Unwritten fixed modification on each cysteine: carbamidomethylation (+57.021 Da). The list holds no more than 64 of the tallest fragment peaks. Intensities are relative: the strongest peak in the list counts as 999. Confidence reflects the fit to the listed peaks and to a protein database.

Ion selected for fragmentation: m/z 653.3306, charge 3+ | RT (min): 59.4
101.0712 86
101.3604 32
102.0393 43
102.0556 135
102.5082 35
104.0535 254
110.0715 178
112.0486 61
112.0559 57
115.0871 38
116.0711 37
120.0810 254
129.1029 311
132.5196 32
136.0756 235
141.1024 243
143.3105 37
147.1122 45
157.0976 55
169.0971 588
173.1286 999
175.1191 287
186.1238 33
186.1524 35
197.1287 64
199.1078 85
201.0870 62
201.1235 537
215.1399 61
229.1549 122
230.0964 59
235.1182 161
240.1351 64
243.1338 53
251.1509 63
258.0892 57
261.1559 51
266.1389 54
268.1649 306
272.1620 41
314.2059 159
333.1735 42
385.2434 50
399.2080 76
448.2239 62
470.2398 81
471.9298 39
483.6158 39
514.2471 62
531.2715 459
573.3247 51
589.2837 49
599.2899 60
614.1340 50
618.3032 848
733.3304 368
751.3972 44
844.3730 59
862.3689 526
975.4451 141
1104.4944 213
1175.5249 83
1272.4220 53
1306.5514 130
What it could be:
#1 TVIAPAVMAELEDSPCVR (confident, 99%)
Mods: only the fixed ones
Chemical formula: C83H140N22O28S2
Precursor error: +2.6 ppm
Bonds covered: 12 of 17
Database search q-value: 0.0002
From protein: Hydrogenase, Fe-only (TPE_0919, S5ZTE2)
Peak annotations: 175.12 [y1+ +R], 531.27 [y4+ +PCV], 266.14 [y4++], 618.30 [y5+ +S], 733.33 [y6+ +D], 862.37 [y7+ +E], 975.45 [y8+ +L], 1104.49 [y9+ +E], 1175.52 [y10+ +A], 1306.55 [y11+ +M], 201.12 [b2+ +TV], 314.21 [b3+ +I], 385.24 [b4+ +A], 514.25 [y4-NH3+], 844.37 [y7-H2O+], 173.13 [a2+], 141.10 [int(AP-CO)], 169.10 [int(AP)], 201.09 [int(AE)], 215.14 [int(EL-CO)], 230.10 [int(PC-CO)], 240.14 [int(APA)], 243.13 [int(EL)], 258.09 [int(PC)], 268.16 [int(PAV)], 399.21 [int(PAVM)], 470.24 [int(PAVMA)], 102.06 [immonium E], 104.05 [immonium M]

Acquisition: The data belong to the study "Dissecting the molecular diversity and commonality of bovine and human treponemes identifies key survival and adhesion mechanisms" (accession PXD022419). Digest: trypsin. For these measurements the instrument was Q Exactive.